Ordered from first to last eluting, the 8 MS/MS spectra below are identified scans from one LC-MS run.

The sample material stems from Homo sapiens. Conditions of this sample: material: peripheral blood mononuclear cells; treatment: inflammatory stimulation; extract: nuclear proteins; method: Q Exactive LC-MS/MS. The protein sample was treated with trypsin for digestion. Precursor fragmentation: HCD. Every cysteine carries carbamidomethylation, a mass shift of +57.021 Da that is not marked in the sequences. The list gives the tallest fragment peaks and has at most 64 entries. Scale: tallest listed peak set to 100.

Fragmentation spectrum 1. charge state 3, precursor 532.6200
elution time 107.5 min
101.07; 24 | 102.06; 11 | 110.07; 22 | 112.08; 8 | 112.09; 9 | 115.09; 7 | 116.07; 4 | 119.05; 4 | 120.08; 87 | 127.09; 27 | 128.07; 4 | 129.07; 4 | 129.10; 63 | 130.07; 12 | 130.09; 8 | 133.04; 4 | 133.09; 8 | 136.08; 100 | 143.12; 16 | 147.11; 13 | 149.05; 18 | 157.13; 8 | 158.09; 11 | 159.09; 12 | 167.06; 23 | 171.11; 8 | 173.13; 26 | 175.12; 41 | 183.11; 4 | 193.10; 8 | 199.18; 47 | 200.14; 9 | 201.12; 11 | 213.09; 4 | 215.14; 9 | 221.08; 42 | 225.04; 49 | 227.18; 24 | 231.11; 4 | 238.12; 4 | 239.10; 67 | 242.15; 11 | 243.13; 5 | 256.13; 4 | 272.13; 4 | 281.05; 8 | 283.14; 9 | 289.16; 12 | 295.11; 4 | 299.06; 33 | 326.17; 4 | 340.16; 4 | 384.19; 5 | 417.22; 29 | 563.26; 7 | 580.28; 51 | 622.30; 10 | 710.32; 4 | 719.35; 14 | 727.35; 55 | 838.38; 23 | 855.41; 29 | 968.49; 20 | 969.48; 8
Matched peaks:
mz,ion
175.12,y1+
289.16,y2+
417.22,y3+
580.28,y4+
727.35,y5+
855.41,y6+
968.49,y7+
158.09,y1-NH3+
272.13,y2-NH3+
563.26,y4-NH3+
710.32,y5-NH3+
838.38,y6-NH3+
129.10,a1+
215.14,internal-LE-CO
242.15,internal-LQ
243.13,internal-LE
101.07,imm Q
102.06,imm E
112.09,imm R-NH3
120.08,imm F
136.08,imm Y
Rank 1: [Carbamyl]-LLETKLQFYQNR - 0.95
Modified residues: carbamylation on the N-terminus; Share of listed intensity explained: 50%; Measured neutral mass: 1594.838 Da

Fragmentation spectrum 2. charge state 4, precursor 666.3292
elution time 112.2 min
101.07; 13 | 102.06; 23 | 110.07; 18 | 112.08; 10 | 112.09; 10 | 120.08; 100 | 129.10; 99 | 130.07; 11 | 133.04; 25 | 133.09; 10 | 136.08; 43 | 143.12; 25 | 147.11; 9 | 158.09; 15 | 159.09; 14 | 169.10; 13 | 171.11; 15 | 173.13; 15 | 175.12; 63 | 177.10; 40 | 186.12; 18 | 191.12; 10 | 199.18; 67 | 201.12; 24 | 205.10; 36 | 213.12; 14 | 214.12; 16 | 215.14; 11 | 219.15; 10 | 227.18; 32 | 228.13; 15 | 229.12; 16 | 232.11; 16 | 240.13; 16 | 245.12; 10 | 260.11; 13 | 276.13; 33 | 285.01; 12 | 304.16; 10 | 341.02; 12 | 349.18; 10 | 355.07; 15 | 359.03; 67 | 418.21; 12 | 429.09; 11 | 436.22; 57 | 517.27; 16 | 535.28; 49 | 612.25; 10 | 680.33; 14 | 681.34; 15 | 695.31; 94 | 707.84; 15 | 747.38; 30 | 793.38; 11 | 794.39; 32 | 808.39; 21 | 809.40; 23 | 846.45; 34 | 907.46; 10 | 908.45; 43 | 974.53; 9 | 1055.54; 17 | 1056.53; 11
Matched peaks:
mz,ion
175.12,y1+
349.18,y3+
436.22,y4+
535.28,y5+
695.31,y6+
794.39,y7+
227.18,b2+
707.84,b12++
158.09,y1-NH3+
245.12,y2-NH3+
418.21,y4-H2O+
517.27,y5-H2O+
199.18,a2+
228.13,internal-GIG
101.07,imm Q
102.06,imm E
112.09,imm R-NH3
133.04,imm C(cam)
Rank 1: LLEGEEQRLCEGIGAVNVCVSSSR - 0.90
Modified residues: only the fixed ones; Share of listed intensity explained: 35%; Protein: Keratin, type II cuticular Hb1 (KRT81, Q14533); Protein's organism: Homo sapiens; Measured neutral mass: 2661.288 Da

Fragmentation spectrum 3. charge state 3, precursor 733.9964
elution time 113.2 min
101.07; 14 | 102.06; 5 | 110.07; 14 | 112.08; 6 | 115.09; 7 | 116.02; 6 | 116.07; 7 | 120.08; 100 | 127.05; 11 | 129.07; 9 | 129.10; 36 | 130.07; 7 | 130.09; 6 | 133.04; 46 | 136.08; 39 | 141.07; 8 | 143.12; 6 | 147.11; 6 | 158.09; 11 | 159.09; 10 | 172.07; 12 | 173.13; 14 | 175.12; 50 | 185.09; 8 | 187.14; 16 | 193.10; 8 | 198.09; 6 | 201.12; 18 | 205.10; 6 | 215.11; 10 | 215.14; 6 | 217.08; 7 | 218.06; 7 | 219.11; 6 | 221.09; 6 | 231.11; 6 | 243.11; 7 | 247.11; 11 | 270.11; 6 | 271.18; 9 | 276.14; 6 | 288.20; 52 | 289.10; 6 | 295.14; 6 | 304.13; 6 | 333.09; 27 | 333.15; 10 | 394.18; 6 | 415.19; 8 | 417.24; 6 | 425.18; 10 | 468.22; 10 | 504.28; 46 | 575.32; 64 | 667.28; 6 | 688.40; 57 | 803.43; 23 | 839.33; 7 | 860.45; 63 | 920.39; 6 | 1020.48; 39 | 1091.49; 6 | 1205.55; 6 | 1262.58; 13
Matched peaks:
mz,ion
175.12,y1+
288.20,y2+
417.24,y3+
504.28,y4+
575.32,y5+
688.40,y6+
803.43,y7+
860.45,y8+
1020.48,y9+
1205.55,y12+
1262.58,y13+
129.07,b2+
276.14,b3+
333.15,b4+
839.33,b10+
158.09,y1-NH3+
271.18,y2-NH3+
920.39,b11-H2O+
101.07,a2+
172.07,internal-GGG
193.10,internal-GY-CO
205.10,internal-FG
217.08,internal-SE
218.06,internal-CG
219.11,internal-AF
221.09,internal-GY
243.11,internal-GGGA
289.10,internal-GAC
333.09,internal-CGD
425.18,internal-FGYG
102.06,imm E
120.08,imm F
133.04,imm C(cam)
136.08,imm Y
Rank 1: GAFGYGN[Deamidated]GGGVGGGACGDLASEIR - 0.99
Modified residues: deamidation on N7; Share of listed intensity explained: 74%; Protein: V-set and immunoglobulin domain-containing protein 8 (VSIG8, P0DPA2); Protein's organism: Homo sapiens; Measured neutral mass: 2198.967 Da

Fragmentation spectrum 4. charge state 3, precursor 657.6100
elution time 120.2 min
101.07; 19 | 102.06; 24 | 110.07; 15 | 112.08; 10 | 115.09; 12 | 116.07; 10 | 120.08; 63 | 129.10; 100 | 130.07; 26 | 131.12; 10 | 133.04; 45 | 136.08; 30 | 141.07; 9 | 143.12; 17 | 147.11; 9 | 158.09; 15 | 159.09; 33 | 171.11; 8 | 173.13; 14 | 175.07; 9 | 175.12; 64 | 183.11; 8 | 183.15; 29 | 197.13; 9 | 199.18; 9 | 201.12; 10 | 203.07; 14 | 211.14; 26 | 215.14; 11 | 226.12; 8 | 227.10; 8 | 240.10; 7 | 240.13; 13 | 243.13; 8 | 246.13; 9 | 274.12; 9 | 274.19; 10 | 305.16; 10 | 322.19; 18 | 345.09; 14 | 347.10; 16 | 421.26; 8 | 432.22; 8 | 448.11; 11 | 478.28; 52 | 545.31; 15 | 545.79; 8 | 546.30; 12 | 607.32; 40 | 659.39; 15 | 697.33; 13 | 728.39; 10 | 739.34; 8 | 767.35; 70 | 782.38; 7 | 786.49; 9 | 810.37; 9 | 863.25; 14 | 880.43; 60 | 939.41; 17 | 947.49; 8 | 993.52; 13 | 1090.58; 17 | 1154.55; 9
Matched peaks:
mz,ion
175.12,y1+
322.19,y2+
421.26,y3+
478.28,y4+
607.32,y5+
767.35,y6+
880.43,y7+
993.52,y8+
1090.58,y9+
545.79,y9++
203.07,b2+
158.09,y1-NH3+
305.16,y2-NH3+
345.09,b3-H2O+
863.25,b9-H2O+
175.07,a2+
183.15,internal-PL-CO
211.14,internal-PL
246.13,internal-LC-CO
274.12,internal-LC
347.10,internal-CEG
448.11,internal-CN[Deamidated]GD
102.06,imm E
120.08,imm F
133.04,imm C(cam)
Rank 1: DSCN[Deamidated]GDSGSPLLCEGVFR - 0.99
Modified residues: deamidation on N4; Share of listed intensity explained: 54%; Protein: Granzyme A (GZMA, P12544); Protein's organism: Homo sapiens; Measured neutral mass: 1969.808 Da

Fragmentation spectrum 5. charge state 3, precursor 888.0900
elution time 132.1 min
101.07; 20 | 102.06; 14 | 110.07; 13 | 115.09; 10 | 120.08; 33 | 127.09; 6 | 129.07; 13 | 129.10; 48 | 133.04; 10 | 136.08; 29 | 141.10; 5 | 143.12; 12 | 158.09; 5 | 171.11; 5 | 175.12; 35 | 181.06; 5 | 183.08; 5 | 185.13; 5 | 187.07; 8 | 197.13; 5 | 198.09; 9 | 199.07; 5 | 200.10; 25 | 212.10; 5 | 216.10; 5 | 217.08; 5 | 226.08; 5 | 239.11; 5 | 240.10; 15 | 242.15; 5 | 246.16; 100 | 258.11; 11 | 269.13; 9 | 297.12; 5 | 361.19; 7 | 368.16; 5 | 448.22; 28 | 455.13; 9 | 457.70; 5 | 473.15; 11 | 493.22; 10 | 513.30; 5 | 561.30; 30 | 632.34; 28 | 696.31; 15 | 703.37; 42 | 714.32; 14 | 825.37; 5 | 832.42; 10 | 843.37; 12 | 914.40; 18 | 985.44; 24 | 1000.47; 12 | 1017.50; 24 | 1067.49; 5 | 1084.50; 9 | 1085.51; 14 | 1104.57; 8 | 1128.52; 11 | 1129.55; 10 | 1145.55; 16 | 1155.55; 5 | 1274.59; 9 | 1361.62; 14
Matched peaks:
mz,ion
175.12,y1+
246.16,y2+
361.19,y3+
448.22,y4+
561.30,y5+
632.34,y6+
703.37,y7+
832.42,y8+
1017.50,y10+
1145.55,y11+
1274.59,y12+
1361.62,y13+
158.09,y1-NH3+
216.10,y4-NH3++
1000.47,y10-NH3+
1128.52,y11-NH3+
473.15,b4-NH3+
714.32,b6-NH3+
843.37,b7-NH3+
914.40,b8-NH3+
457.70,b8-NH3++
985.44,b9-NH3+
493.22,b9-NH3++
1084.50,b10-NH3+
1155.55,b11-NH3+
133.04,a1+
143.12,internal-AV-CO
171.11,internal-AV
185.13,internal-AL
187.07,internal-GE
199.07,internal-SE-H2O
200.10,internal-AQ
217.08,internal-SE
240.10,internal-EQ-H2O
242.15,internal-AAV
258.11,internal-EQ
101.07,imm Q
102.06,imm E
1085.51,b10-NH3+ 13C
Rank 1: CQNSKLEAAVAQSEQQGEAALSDAR as its M+1 isotope - 0.85
Modified residues: only the fixed ones; Share of listed intensity explained: 70%; Measured neutral mass: 2661.248 Da (M+1 peak)

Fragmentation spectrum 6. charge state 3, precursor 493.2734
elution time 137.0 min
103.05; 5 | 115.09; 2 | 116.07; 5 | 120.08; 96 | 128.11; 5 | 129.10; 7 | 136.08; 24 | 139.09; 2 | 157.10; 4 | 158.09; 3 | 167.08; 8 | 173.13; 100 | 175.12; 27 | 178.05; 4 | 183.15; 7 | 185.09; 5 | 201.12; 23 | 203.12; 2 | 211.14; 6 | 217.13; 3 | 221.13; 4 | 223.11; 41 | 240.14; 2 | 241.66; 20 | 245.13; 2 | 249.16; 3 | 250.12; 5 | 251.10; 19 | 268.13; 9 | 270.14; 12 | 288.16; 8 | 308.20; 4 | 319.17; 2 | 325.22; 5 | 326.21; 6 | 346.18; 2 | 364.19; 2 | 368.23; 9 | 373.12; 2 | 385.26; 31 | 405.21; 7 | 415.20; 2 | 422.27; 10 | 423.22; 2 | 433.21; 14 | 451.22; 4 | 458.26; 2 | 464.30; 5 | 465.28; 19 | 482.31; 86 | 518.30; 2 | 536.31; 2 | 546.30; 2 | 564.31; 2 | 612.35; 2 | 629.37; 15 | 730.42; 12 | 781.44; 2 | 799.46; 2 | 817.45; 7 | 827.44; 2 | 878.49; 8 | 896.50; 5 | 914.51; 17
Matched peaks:
mz,ion
175.12,y1+
385.26,y3+
482.31,y4+
241.66,y4++
629.37,y5+
730.42,y6+
817.45,y7+
914.51,y8+
201.12,b2+
288.16,b3+
451.22,b4+
564.31,b5+
158.09,y1-NH3+
368.23,y3-NH3+
464.30,y4-H2O+
465.28,y4-NH3+
612.35,y5-NH3+
896.50,y8-H2O+
270.14,b3-H2O+
433.21,b4-H2O+
546.30,b5-H2O+
173.13,a2+
423.22,a4+
536.31,a5+
157.10,internal-PS-CO
167.08,internal-PS-H2O
183.15,internal-IP-CO
185.09,internal-PS
211.14,internal-IP
217.13,internal-FP-CO
223.11,internal-SY-CO
245.13,internal-FP
251.10,internal-SY
308.20,internal-PPL
346.18,internal-TFP
364.19,internal-LSY
120.08,imm F
136.08,imm Y
Rank 1: SLSYIPSTFPPLR - 0.99
Modified residues: none; Share of listed intensity explained: 86%; Protein: Keratin-associated protein 24-1 (KRTAP24-1, Q3LI83); Protein's organism: Homo sapiens; Measured neutral mass: 1476.798 Da

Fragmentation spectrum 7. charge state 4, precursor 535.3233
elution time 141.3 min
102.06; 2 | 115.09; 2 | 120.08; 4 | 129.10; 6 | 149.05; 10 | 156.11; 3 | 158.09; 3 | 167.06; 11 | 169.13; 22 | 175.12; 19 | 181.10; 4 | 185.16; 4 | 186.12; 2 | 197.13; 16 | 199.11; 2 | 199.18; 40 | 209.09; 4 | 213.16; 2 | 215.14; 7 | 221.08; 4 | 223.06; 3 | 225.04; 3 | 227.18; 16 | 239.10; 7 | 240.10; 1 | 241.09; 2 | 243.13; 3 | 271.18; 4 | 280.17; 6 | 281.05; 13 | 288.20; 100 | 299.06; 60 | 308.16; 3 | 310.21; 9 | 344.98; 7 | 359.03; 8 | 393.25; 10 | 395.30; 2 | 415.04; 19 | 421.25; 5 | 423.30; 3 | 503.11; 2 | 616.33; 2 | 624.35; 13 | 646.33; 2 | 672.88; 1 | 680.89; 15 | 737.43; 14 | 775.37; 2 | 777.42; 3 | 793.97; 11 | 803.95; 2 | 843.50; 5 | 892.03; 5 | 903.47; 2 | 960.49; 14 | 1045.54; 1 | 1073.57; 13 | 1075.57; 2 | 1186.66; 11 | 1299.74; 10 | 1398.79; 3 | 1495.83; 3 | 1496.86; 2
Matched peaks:
mz,ion
175.12,y1+
288.20,y2+
280.17,y5++
777.42,y7+
624.35,y11++
680.89,y12++
737.43,y13++
793.97,y14++
843.50,y15++
892.03,y16++
227.18,b2+
158.09,y1-NH3+
271.18,y2-NH3+
1045.54,y9-NH3+
199.18,a2+
169.13,internal-PV-CO
185.16,internal-VL-CO
186.12,internal-GK
197.13,internal-PV
213.16,internal-VL
215.14,internal-LE-CO
243.13,internal-LE
310.21,internal-PVL
423.30,internal-PVLL
102.06,imm E
120.08,imm F
Rank 1: LLEPVLLLGKERFAGVDIR - 0.99
Modified residues: none; Share of listed intensity explained: 56%; Protein: Small ribosomal subunit protein uS9 (RPS16, P62249); Protein's organism: Homo sapiens; Measured neutral mass: 2137.264 Da

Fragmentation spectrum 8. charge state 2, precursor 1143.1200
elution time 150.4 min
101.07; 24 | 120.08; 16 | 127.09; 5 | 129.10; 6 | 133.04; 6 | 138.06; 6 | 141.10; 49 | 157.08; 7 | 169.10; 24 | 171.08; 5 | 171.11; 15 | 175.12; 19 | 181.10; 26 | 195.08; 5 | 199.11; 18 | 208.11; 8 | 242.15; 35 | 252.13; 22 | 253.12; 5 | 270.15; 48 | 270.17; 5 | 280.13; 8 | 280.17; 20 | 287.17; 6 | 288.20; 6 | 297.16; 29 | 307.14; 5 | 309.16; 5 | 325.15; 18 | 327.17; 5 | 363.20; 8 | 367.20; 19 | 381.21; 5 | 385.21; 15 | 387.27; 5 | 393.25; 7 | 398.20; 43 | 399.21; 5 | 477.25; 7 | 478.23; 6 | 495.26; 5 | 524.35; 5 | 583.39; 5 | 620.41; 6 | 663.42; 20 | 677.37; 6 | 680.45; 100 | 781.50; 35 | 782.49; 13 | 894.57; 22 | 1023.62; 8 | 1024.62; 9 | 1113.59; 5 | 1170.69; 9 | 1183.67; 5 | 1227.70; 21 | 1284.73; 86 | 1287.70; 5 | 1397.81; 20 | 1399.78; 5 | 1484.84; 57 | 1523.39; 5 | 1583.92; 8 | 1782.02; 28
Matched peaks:
mz,ion
175.12,y1+
288.20,y2+
387.27,y3+
583.39,y5+
680.45,y6+
781.50,y7+
894.57,y8+
1023.62,y9+
1170.69,y10+
1227.70,y11+
1284.73,y12+
1397.81,y13+
1484.84,y14+
1583.92,y15+
1782.02,y17+
663.42,y6-NH3+
171.11,internal-LG
181.10,internal-PT-H2O
199.11,internal-PT
309.16,internal-QPT-H2O
327.17,internal-QPT
385.21,internal-PTVS
393.25,internal-PPVV
101.07,imm Q
120.08,imm F
1024.62,y9+ 13C
Rank 1: [Acetyl]-M[Oxidation]SVQPTVSLGGFEITPPVVLR - 0.99
Modified residues: acetylation on the N-terminus and oxidation on M1; Share of listed intensity explained: 55%; Protein: Nucleophosmin (NPM1, P06748); Protein's organism: Homo sapiens; Measured neutral mass: 2284.225 Da